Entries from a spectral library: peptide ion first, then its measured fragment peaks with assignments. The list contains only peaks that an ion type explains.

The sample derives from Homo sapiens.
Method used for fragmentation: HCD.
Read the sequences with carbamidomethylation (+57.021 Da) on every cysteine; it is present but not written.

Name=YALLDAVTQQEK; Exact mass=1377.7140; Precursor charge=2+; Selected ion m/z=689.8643
 ProductMz  Rel. Int. annotation
================================
   235.108        100       b(2)
   918.454         87       y(8)
   136.076         56     imm(Y)
  1031.542         52       y(9)
   147.113         49       y(1)
   199.181         46 internal LL-CO
   207.113         46       a(2)
   348.192         44       b(3)
   129.102         40   y(1)-H2O
   633.322         38       y(5)
   803.430         27       y(7)
   227.175         25 internal LL
   130.086         21   y(1)-NH3
   732.383         19       y(6)
   201.124         17 internal VT
   173.128         16 internal VT-CO
  1144.609         16      y(10)
   102.055         12     imm(E)
   342.201         11 internal LLD
   515.240         10   y(4)-NH3
   157.134         10 internal AL-CO
   258.145          6   y(2)-H2O
   101.071          6     imm(Q)
   183.114          6 internal VT-H2O
   229.118          6 internal LD
   185.129          6 internal AL
   171.113          5 internal AV
   532.276          5       y(4)
   143.118          5 internal AV-CO
   404.212          5       y(3)
   276.155          5       y(2)
   358.173          5 internal TQQ
   230.115          4 internal TQ
$$$$
Probability correct: 0.99